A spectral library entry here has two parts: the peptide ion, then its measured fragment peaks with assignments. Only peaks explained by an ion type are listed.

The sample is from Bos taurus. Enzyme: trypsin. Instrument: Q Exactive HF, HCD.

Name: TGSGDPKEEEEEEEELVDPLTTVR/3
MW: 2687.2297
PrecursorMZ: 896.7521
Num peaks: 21
175.119 149 y1+
215.103 73 internal VD
241.083 111 internal EE-H2O
259.093 186 internal EE
343.710 66 y6++
388.132 76 internal EEE
418.155 173 b5+
476.283 81 y4+
644.757 95 b12++
686.418 999 y6+
700.273 89 b13-H2O++
709.281 119 b13++
773.808 136 b14++
801.445 521 y7+
838.320 116 b15++
900.515 418 y8+
1013.599 155 y9+
1030.432 86 b10+
1159.464 108 b11+
1288.513 143 b12+
1417.564 80 b13+
Confidence in the match: near certain, 99%